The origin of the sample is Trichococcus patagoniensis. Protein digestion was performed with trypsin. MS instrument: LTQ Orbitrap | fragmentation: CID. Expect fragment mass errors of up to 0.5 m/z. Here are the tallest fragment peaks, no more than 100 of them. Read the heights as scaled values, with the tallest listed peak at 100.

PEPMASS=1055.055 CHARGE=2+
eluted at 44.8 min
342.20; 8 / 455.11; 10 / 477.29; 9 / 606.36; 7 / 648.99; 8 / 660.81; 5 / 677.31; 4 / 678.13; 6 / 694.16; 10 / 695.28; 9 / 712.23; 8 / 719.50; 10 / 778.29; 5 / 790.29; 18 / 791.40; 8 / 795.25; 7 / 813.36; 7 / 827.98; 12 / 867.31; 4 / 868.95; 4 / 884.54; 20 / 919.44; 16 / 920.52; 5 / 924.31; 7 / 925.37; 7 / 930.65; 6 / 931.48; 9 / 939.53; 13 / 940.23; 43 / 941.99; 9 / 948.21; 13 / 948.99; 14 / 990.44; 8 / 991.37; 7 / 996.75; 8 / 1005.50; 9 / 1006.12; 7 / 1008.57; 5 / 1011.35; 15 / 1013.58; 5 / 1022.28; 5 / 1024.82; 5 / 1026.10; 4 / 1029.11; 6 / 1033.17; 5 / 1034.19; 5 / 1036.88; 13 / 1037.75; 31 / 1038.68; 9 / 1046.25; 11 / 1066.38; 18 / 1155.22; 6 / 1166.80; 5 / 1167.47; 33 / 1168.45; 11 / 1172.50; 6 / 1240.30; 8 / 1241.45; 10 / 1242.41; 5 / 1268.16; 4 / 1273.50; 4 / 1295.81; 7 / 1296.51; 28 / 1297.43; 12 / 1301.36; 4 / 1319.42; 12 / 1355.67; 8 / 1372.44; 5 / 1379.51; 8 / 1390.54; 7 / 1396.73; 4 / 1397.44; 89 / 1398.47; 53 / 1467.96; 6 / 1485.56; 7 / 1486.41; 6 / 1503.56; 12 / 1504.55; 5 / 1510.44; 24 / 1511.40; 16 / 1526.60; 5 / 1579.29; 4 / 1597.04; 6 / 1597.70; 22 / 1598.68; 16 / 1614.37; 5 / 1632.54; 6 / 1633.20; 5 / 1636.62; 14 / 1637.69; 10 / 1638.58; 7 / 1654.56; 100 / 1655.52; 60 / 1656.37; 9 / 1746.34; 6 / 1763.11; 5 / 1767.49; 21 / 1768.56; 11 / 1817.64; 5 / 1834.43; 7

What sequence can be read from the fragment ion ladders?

The precursor ion at m/z 1055.055 carries charge 2+, so its neutral mass is 2108.095 Da.

The y-ion series, read from the C-terminus, with a start of 19.018 (water plus a proton):
y? 477.29: +458.27 = a gap, left open
y? 606.36: +129.07 = E
y? 719.50: +113.14 = L/I
y? 790.29: +70.79 = A
y? 919.44: +129.15 = E
y? 1066.38: +146.94 = F
y? 1167.47: +101.09 = T
y? 1296.51: +129.04 = E
y? 1397.44: +100.93 = T
y? 1510.44: +113.00 = L/I
y? 1597.70: +87.26 = S
y? 1654.56: +56.86 = G
Last y -> MH+ (whole peptide): 454.54 = a gap, left open

Series: b; read from: N-terminus; start: a proton (1.007):
b? 342.20: +341.19 = a gap, left open
b? 455.11: +112.91 = L/I
b? 712.23: +257.12 = maybe A + W, or C(+57.02) + P, or E + K/Q, or R + T; order not shown
b? 813.36: +101.13 = T
b? 1319.42: +506.06 = a gap, left open
b? 1390.54: +71.12 = A
b? 1503.56: +113.02 = L/I
b? 1632.54: +128.98 = E
End of the b ladder to MH+ - H2O: 458.55 = a gap, left open

Together the steps give (341.19 Da)LGSLTETFEALE(458.27 Da), with each open stretch written as its mass. Read L as L or I.

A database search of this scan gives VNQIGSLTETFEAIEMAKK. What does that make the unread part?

341.19 Da is VNQ, whose residues add up to 341.170.
458.27 Da is MAKK, whose residues add up to 458.268.
The peptide's calculated mass is 2108.082 Da.

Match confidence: very strong
Peaks accounted for: y15 1654.56 | y12 1397.44 | y15 isotope 1655.52 | y12 isotope 1398.47 | y10 1167.47 | y11 1296.51 | y13 1510.44 | y14 1597.70 | y16^2+ 884.54 | y7 790.29 | y9 1066.38 | y8 919.44 | y14 isotope 1598.68 | y13 isotope 1511.40 | y15-H2O 1636.62 | y17^2+ 948.21 | y17-H2O^2+ 939.53 | y15^2+ 827.98 | y11 isotope 1297.43 | b14 1503.56 | b12 1319.42 | y10 isotope 1168.45 | y15-H2O isotope 1637.69 | b7-H2O 694.16 | b4 455.11 | y6 719.50 | y18^2+ 1005.50 | y4 477.29 | y12-H2O 1379.51 | y7 isotope 791.40 | b3 342.20 | b7 712.23 | y5 606.36 | b14-H2O 1485.56 | b13 1390.54 | b8 813.36 | b9-H2O 924.31 | b8-H2O 795.25 | b14-H2O isotope 1486.41 | b11-H2O 1172.50 | b15 1632.54 | b13-H2O 1372.44 | y8 isotope 920.52 | b14 isotope 1504.55 | b17-NH3 1817.64 | b12-H2O 1301.36